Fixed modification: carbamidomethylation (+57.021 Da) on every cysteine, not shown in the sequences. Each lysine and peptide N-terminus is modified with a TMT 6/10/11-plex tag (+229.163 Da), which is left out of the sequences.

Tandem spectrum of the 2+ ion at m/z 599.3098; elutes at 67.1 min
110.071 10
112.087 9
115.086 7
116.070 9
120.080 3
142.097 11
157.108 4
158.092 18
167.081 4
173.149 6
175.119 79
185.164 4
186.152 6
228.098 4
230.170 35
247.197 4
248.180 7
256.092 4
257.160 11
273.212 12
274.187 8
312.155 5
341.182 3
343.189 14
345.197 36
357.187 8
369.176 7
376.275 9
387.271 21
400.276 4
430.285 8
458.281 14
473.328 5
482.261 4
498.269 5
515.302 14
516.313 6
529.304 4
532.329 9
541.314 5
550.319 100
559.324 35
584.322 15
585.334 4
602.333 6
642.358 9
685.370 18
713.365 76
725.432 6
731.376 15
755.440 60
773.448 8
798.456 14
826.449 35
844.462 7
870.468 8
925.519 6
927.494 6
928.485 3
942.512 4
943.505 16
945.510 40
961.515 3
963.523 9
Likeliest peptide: DLGS(+79.97)ELVR
Match confidence: 99%
Modifications: phosphorylation on S4; Chemical formula: C45[13C]4H86N12[15N]O19P; Monoisotopic mass: 1196.6005 Da; Precursor mass error: +3.8 ppm
Interpreted peaks: immonium R-NH3 = 112.087; y1-H2O+ = 157.108; y1-NH3+ = 158.092; y1+ = 175.119; whole tag = 230.170; y2-NH3+ = 257.160; y2+ = 274.187; b1+ = 345.197; y3+ = 387.271; a2+ = 430.285; b2+ = 458.281; b3+ = 515.302; y4+ = 516.313; precursor-H3PO4++ = 550.319; b4-H3PO4+ = 584.322; y5-H3PO4+ = 585.334; y6-H3PO4+ = 642.358; b5-H3PO4+ = 713.365; y7-H3PO4+ = 755.440; b6-H3PO4+ = 826.449; b7-H3PO4+ = 925.519

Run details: Origin (species): Homo sapiens. Recorded for this sample: strain: HuCCT1; material: biliary tract cancer cells; extract: IMAC phosphopeptide enrichment. The peptides result from digestion with trypsin. The spectra were recorded on Q Exactive.